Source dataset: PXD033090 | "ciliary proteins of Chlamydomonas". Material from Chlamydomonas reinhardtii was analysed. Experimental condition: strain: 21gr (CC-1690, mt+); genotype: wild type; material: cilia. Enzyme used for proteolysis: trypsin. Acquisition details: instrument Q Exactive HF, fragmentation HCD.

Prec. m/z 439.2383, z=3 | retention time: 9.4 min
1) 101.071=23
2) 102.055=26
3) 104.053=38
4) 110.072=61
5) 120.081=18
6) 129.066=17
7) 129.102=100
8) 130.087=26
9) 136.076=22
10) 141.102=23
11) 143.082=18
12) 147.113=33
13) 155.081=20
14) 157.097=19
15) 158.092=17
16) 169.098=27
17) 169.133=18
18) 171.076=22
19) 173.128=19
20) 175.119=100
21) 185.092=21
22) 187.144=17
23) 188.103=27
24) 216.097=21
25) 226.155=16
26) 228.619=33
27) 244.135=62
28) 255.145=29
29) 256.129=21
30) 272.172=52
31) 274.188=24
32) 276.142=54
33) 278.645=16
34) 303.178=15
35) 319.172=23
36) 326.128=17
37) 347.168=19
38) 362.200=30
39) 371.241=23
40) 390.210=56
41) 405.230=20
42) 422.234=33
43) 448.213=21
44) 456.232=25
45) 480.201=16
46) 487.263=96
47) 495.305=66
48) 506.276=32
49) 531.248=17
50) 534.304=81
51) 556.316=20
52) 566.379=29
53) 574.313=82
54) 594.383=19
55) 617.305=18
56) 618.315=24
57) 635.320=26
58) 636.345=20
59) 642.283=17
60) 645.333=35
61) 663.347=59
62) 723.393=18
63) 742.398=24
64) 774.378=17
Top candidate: KGSTSLPASPSAGR, probability 0.99
Elemental formula: C54H94N18O20 | Calculated monoisotopic mass: 1314.6892 Da | Intensity explained: 24% | Backbone bonds with an ion: 5 of 13 | From protein: Uncharacterized protein (CHLRE_15g637050v5, A8JEB9) | Precursor neutral mass: 1314.693 Da | Peptide ends: one end was not made by the enzyme | Residues the ladder does not order: K1-P7, A8-S9, A12-G13
Annotation:
mz,ion
175.119,y(1)
303.178,y(3)
390.210,y(4)
487.263,y(5)
244.135,y(5)²⁺
645.333,y(7)
158.092,y(1)-NH3
278.645,y(6)-H2O²⁺
169.098,b(2)-NH3
255.145,b(3)-H2O
256.129,b(3)-NH3
216.097,internal-SAG